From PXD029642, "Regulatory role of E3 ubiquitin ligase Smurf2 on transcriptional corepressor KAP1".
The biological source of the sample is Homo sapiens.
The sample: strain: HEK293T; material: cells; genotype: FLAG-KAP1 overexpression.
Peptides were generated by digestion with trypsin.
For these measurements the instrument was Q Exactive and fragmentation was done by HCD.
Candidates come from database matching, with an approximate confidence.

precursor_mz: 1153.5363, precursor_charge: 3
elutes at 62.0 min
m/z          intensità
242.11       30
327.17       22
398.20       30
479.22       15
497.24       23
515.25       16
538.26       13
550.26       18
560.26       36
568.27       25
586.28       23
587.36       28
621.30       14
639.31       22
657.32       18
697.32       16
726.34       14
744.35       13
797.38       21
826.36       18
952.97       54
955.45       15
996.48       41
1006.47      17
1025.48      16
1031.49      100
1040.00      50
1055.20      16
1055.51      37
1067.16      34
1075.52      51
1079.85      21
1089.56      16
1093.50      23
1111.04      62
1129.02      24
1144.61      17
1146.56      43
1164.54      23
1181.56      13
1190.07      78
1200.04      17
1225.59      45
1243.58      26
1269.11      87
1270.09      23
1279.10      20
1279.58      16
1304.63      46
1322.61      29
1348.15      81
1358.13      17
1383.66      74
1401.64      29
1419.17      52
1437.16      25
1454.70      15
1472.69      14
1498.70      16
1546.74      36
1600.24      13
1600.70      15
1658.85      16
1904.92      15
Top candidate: STAPSAAASASASAAASSPAGGGAEALELLEH[+15.9949]C[+57.0215]GVC[+57.0215]R - long shot or STAPSAAASASASAAASSP[+15.9949]AGGGAEALELLEHC[+57.0215]GVC[+57.0215]R - long shot
Positional isomers that this scan does not fully resolve.
Precursor neutral mass: 3457.587 Da
Marked peaks (top candidate):
y11-H2O	1383.66
y34^3	1067.16
int(PSAAA)	398.20
b3-H2O	242.11
y11	1401.64
y27^2	1322.61
y25^2	1243.58
b7-H2O	568.27
y30^2	1437.16
y22^2	1129.02
y23^2	1164.54
b6-H2O	497.24
y21^2	1093.50
b7	586.28
y26-H2O^2	1270.09
b8-H2O	639.31
int(APSA)	327.17
b10-H2O	797.38
y26^2	1279.10
b8	657.32
y19^2	1006.47
y28^2	1358.13
b6	515.25
b12-H2O	955.45
y12-H2O	1454.70
y12	1472.69
b9-H2O	726.34
y34^2	1600.24
b9	744.35